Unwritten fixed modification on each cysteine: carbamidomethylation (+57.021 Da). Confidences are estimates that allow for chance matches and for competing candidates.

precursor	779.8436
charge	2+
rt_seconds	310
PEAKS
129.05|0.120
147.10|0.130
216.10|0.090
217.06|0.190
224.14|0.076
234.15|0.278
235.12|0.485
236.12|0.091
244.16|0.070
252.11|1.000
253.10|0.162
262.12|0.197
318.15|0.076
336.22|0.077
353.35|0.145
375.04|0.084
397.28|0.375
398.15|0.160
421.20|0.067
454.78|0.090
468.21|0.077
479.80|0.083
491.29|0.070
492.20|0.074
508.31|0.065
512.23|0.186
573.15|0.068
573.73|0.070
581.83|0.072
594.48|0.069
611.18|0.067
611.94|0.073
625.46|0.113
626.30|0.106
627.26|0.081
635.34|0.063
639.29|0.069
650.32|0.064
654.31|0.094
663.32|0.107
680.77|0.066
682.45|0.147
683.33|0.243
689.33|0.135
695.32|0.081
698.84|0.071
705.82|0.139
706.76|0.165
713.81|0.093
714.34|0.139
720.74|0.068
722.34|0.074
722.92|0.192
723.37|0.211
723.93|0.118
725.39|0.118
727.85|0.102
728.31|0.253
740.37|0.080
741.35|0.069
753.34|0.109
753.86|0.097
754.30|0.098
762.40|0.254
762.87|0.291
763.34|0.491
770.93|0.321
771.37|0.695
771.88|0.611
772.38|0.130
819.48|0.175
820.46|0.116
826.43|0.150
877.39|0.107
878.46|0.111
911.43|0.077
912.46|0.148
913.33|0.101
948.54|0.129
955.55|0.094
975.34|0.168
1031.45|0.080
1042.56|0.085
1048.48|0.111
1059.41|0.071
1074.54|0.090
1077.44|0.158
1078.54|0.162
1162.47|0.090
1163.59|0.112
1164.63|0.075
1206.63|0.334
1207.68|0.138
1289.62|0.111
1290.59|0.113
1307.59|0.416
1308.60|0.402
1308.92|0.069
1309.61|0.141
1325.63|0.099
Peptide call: NHTEEEHGIDYSK
Certainty: high, 99%
Lower-ranked matches: none in contention
Mass error: +2.0 ppm
Intensity explained: 41%
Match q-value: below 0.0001
Organism: Nitrosopumilus maritimus
Measured neutral mass: 1557.673 Da
Residues whose order the peaks leave open: none
Peak assignments: y1-H2O = 129.05 | y1 = 147.10 | a2 = 224.14 | y2 or b2-H2O = 234.15 | b2-NH3 = 235.12 | b2 = 252.11 | b3-NH3 = 336.22 | y3 = 397.28 | y4 = 512.23 | b10++ = 581.83 | b5 = 611.18 | y5 = 625.46 | y11++ or b11-H2O++ = 654.31 | y6 = 682.45 | b6-H2O = 722.34 | y12++ = 722.92 | b6 = 740.37 | parent-H2O++ = 770.93 | y7 = 819.48 | y7 iso1 = 820.46 | b7 = 877.39 | y8 = 948.54 | y9-H2O = 1059.41 | y9 = 1077.44 | b10 = 1162.47 | y10 = 1206.63 | y10 iso1 = 1207.68 | y11-H2O = 1289.62 | y11-NH3 = 1290.59 | y11 = 1307.59 | y11 iso1 = 1308.60 | b11 = 1325.63

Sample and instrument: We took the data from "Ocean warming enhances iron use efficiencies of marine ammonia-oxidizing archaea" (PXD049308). Source species: Nitrosopumilus maritimus SCM1. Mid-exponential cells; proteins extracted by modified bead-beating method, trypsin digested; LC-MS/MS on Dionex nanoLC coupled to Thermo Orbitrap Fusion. The sample: strain: SCM1; material: whole cells; medium: trace metal clean medium with 1 mM ammonia. Digestion was done with trypsin. Data were collected on Orbitrap Fusion. Fragment masses are of low resolution, good to about 0.5 m/z.